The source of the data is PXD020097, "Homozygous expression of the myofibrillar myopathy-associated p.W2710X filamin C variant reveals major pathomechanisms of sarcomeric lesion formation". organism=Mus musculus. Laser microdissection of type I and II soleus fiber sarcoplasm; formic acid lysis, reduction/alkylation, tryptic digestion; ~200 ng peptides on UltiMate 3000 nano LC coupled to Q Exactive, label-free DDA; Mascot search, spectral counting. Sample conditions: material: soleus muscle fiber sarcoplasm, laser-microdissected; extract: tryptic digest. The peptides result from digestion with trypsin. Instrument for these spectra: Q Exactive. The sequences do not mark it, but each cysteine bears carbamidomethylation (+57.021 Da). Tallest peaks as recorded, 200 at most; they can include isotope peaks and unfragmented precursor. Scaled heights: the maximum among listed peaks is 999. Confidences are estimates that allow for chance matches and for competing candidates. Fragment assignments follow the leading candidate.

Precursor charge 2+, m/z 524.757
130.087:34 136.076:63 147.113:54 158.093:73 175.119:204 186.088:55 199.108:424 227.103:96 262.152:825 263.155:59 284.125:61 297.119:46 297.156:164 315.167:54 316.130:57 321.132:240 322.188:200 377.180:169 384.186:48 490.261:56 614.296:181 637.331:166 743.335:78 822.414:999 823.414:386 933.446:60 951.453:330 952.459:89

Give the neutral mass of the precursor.
1047.499 Da [(m/z − 1.00728) × 2].

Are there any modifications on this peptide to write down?
None to report.

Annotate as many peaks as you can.
- 158.093: y1-NH3
- 175.119: y1
- 186.088: internal-GQ
- 199.108: a2
- 227.103: b2
- 262.152: y2
- 263.155: y2+i
- 284.125: b3
- 377.180: y3
- 490.261: y4
- 637.331: y5
- 822.414: y7
- 823.414: y7+i
- 933.446: y8-H2O
- 951.453: y8
- 952.459: y8+i

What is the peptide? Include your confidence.
PEGQFIDSR
Est. probability: 99%

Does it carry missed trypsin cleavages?
Missed sites: 0.

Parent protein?
Myosin-6 (Myh6, Q02566), residues 733 to 741 (not unique: other genes encoding it, 1).

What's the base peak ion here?
m/z 822.414, ion y7, the last 7 residues (GQFIDSR), charge 1+.

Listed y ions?
y1, y2, y3, y4, y5, y7 and y8.